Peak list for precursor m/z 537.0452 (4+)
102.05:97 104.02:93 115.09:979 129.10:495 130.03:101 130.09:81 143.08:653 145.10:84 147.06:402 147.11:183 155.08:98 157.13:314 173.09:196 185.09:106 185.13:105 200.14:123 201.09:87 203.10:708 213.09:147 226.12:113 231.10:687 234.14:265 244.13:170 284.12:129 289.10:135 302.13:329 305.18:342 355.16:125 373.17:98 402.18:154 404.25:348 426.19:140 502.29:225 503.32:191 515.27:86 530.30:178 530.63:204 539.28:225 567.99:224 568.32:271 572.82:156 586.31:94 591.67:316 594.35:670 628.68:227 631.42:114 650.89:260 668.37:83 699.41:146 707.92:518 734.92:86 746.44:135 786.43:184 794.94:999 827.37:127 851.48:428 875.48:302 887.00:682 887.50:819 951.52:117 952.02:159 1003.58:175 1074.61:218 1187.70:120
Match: AATEALC(pam)NLLAKEDKVVASK
Confidence: 0.90
Modifications: propionamide on C7 | Elemental formula: C92H161N25O31S | Theoretical neutral mass: 2144.1511 Da | Error: +0.3 ppm | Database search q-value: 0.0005 | From protein: YlbF family regulator (Amuc_1588, B2ULM1) | Protein positions: 12-31 | Taxon: Akkermansia muciniphila | Residues whose order the peaks leave open: none
Peak annotations: 102.05: imm. E; 115.09: a2; 129.10: y1-H2O; 130.09: y1-NH3; 143.08: b2; 145.10: internal AT-CO; 147.11: y1; 155.08: internal AT-H2O; 157.13: internal AL-CO; 173.09: internal AT; 185.13: internal AL; 200.14: internal AK; 201.09: internal EA; 203.10: internal TE-CO; 213.09: internal TE-H2O; 226.12: b3-H2O; 231.10: internal TE; 234.14: y2; 244.13: b3; 284.12: internal ATE-H2O; 289.10: internal C(pam)N; 302.13: internal ATE; 305.18: y3; 355.16: b4-H2O; 373.17: b4; 402.18: internal LC(pam)N; 404.25: y4; 426.19: b5-H2O; 502.29: y9 2+; 503.32: y5; 515.27: internal LC(pam)NL; 530.30: y14 3+; 530.63: y14 3+ 13C; 539.28: b6-H2O; 567.99: y15 3+; 568.32: y15 3+ 13C; 591.67: y16 3+; 594.35: y11 2+; 631.42: y6; 650.89: y12 2+; 668.37: y18 3+; 699.41: y13-NH3 2+; 707.92: y13 2+; 746.44: y7; 786.43: y14-NH3 2+; 794.94: y14 2+; 827.37: b8-H2O; 851.48: y15 2+; 875.48: y8; 887.00: y16 2+; 887.50: y16 2+ 13C; 951.52: y17 2+; 952.02: y17 2+ 13C; 1003.58: y9; 1074.61: y10; 1187.70: y11

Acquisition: Sample from Akkermansia muciniphila ATCC BAA-835. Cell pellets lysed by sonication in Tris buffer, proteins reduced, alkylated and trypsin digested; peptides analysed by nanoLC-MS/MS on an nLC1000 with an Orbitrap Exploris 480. Conditions of this sample: strain: MucT (ATCC BAA-835); material: cells; medium: basal medium; treatment: vehicle control; time: 21 h. The digesting enzyme was trypsin. Precursors were fragmented using HCD; instrument: Orbitrap Exploris 480.